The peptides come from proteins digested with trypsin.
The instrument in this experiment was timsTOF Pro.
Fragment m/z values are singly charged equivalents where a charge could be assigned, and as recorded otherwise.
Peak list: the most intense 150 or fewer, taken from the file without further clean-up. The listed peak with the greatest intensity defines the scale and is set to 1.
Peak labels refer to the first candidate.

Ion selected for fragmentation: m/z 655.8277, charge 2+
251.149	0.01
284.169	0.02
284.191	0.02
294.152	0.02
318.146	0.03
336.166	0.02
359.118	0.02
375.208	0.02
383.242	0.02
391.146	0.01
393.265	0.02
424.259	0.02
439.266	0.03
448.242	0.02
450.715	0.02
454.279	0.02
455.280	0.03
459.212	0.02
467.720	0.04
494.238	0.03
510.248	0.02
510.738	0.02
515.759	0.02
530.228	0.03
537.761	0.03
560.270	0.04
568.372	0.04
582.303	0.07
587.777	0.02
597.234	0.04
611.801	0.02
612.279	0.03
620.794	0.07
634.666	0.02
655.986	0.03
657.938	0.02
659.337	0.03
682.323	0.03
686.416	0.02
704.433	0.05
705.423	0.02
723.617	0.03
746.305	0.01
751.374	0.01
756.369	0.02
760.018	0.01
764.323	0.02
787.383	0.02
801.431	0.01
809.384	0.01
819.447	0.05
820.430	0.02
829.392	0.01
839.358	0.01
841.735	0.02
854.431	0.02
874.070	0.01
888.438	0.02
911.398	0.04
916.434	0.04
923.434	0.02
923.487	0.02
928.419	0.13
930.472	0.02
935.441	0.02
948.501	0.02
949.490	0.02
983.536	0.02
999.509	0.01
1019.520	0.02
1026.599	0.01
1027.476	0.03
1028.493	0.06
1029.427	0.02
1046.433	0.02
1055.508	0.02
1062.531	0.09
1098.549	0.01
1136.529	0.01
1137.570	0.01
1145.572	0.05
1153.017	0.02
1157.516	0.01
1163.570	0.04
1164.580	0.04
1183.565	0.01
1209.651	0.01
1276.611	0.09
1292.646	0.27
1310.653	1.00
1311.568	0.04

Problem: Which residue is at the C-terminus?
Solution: Lysine (K).

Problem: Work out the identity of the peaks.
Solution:
284.169,y2
383.242,y3
454.279,y4
284.191,y5++
704.433,y6
819.447,y7
948.501,y8
1062.531,y9
1163.570,y10
582.303,y10++
928.419,b8
1027.476,b9
801.431,y7-H2O
930.472,y8-H2O
1145.572,y10-H2O
839.358,b7-H2O
911.398,b8-NH3
1310.653,precursor
1164.580,y10 isotope

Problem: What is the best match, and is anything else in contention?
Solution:
  FTNEDHLAVHK (prob. 0.99)

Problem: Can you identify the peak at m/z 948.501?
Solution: The ion at m/z 948.501 is y8, corresponding to the last 8 residues (EDHLAVHK), charge 1+.

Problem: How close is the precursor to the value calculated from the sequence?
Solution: The expected m/z is 655.8280, making the error -0.5 ppm.

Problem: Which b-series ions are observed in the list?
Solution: b8 and b9.

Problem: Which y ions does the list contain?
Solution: y2, y3, y4, y5, y6, y7, y8, y9 and y10.